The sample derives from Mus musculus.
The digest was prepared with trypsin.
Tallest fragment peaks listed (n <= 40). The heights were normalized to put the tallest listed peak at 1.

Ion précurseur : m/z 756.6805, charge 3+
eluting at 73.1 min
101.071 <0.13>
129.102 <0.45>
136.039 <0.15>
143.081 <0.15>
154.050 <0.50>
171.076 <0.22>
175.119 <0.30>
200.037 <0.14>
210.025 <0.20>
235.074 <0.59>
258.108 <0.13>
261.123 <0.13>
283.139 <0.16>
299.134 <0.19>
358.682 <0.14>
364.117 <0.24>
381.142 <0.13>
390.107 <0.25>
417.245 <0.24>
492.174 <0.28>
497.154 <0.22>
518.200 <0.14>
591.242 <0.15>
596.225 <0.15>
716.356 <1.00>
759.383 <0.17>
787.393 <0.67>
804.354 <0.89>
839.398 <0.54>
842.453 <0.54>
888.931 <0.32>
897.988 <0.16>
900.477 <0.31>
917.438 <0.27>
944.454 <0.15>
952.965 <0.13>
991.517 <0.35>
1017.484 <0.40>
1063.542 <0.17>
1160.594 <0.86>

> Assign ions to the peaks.
175.119 y1 | 417.245 y3 | 716.356 y6 | 358.682 y6 2+ | 787.393 y7 | 900.477 y8 | 1063.542 y9 | 1160.594 y10 | 759.383 y14 2+ | 839.398 y15 2+ | 888.931 y16 2+ | 952.965 y17 2+ | 1017.484 y18 2+ | 235.074 b2 | 364.117 b3 | 492.174 b4 | 591.242 b5 | 944.454 y17-NH3 2+ | 171.076 b2-CH4SO | 258.108 int EQ | 261.123 int PY | 390.107 int C(cam)GGD | 101.071 Q immonium

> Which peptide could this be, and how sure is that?
1) SM(ox)EQVC(cam)GGDKPYIAPSDLER: 0.99

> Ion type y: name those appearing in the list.
y1, y3, y6, y7, y8, y9, y10, y14, y15, y16, y17 and y18.

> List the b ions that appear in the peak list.
b2, b3, b4 and b5.

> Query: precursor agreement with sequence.
The calculated m/z is 756.6806, so the error is -0.1 ppm.

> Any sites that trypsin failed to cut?
No missed cleavages.